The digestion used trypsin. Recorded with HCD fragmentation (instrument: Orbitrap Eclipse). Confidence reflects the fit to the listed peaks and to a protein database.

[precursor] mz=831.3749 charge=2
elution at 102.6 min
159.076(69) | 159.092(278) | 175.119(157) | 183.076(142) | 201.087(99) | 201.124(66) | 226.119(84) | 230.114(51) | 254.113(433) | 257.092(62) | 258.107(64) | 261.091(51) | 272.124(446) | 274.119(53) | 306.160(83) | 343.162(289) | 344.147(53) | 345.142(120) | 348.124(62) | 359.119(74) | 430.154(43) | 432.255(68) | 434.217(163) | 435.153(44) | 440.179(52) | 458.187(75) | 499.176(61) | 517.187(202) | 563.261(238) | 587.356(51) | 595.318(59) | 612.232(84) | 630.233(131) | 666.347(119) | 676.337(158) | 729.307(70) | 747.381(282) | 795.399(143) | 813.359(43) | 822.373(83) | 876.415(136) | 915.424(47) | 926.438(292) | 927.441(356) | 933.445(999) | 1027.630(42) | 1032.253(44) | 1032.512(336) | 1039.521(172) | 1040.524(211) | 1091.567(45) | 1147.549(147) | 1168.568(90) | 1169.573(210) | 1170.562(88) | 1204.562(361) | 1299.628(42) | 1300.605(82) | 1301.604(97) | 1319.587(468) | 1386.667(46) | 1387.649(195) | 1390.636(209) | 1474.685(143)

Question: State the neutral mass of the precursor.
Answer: Neutral mass: 1660.735 Da; formula: (m/z − 1.00728) × 2.

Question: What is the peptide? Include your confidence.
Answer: [Acetyl]-ASAADGDVGEALEQMR 0.99

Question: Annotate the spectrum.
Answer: [(159.08, "int(SA)"), (175.12, "y1"), (183.08, "b2-H2O"), (201.09, "b2"), (230.11, "int(SAA)"), (254.11, "b3-H2O"), (258.11, "int(EQ)"), (272.12, "b3"), (306.16, "y2"), (343.16, "b4"), (345.14, "int(SAAD)"), (359.12, "int(ADGD)"), (434.22, "y3"), (440.18, "b5-H2O"), (458.19, "b5"), (563.26, "y4"), (612.23, "b7-H2O"), (630.23, "b7"), (676.34, "y5"), (729.31, "b8"), (747.38, "y6"), (822.37, "parent-H2O++"), (876.42, "y7"), (915.42, "y8-H2O"), (933.45, "y8"), (1032.51, "y9"), (1147.55, "y10"), (1204.56, "y11"), (1319.59, "y12"), (1390.64, "y13")]